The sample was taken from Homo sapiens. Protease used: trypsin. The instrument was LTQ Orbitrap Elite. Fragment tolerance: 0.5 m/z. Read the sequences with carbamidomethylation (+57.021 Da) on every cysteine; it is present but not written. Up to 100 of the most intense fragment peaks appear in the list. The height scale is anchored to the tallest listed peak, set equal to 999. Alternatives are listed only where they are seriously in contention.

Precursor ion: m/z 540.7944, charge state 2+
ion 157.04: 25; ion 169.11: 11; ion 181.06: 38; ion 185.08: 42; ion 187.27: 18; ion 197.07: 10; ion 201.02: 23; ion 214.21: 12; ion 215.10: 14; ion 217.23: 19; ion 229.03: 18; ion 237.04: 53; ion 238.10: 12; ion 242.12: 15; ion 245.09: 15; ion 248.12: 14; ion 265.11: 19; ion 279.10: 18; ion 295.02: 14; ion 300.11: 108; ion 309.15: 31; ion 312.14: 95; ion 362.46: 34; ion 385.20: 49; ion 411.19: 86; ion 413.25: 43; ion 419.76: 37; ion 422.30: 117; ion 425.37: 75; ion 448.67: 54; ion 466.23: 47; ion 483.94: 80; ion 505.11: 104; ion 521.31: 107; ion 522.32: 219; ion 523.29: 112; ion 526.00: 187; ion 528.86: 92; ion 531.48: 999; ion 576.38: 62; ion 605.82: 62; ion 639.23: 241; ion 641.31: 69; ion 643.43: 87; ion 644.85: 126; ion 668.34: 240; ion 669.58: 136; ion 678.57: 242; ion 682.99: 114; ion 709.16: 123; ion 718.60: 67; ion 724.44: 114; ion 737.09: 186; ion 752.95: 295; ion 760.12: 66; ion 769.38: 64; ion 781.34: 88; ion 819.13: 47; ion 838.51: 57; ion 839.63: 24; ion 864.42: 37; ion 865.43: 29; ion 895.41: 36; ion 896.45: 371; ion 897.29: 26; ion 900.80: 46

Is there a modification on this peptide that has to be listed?
Yes. On the peptide: a heavy SILAC label on R9.

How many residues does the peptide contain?
9 residues long.

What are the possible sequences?
#1 ALDLENIMR[+6.0201]: 99%

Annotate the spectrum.
181.06 -> y(1), 312.14 -> y(2), 425.37 -> y(3), 668.34 -> y(5), 781.34 -> y(6), 896.45 -> y(7), 448.67 -> y(7)^2, 185.08 -> b(2), 300.11 -> b(3), 413.25 -> b(4), 769.38 -> b(7), 522.32 -> y(4)-NH3, 639.23 -> b(6)-NH3, 157.04 -> a(2), 385.20 -> a(4), 531.48 -> precursor-H2O^2, 897.29 -> y(7) iso1